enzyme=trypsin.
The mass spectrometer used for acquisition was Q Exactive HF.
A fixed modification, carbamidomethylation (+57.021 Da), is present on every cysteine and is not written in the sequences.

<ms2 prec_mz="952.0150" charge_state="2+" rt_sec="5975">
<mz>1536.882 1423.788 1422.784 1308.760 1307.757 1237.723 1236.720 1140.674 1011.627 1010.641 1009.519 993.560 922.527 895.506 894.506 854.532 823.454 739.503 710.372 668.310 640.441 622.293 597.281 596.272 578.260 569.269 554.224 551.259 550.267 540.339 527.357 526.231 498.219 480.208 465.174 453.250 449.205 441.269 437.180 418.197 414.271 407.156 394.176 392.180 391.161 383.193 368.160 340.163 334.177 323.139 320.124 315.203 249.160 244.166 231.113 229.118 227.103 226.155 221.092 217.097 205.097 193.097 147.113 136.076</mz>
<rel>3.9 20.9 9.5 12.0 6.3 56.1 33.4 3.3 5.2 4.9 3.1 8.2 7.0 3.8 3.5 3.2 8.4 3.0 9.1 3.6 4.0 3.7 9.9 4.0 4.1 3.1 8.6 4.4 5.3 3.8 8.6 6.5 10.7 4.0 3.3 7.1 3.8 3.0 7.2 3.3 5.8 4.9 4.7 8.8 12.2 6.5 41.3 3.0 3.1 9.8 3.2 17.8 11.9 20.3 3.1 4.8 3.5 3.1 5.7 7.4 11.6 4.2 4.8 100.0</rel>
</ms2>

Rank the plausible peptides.
FGYIDAPEGVDVILVAPK [firm, 99%]

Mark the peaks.
136.076,imm Y
147.113,y1
193.097,int. GY-CO
205.097,b2
221.092,int. GY
226.155,y2-H2O
227.103,int. PE
229.118,int. ID
244.166,y2
315.203,y3
334.177,int. GYI
340.163,a3
368.160,b3
383.193,int. PEGV
392.180,int. YID
414.271,y4
441.269,int. DVIL
449.205,int. GYID
498.219,int. PEGVD
527.357,y5
578.260,b5-H2O
596.272,b5
640.441,y6
739.503,y7
854.532,y8
1236.720,y12
1307.757,y13
1422.784,y14

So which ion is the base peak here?
What appears at m/z 136.076 is imm Y, namely the immonium ion of tyrosine.

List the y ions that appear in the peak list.
y1, y2, y3, y4, y5, y6, y7, y8, y12, y13 and y14.

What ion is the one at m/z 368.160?
m/z: 368.160 | Ion: b3 | Description: the first 3 residues (FGY), charge 1+

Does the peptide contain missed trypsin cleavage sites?
None present.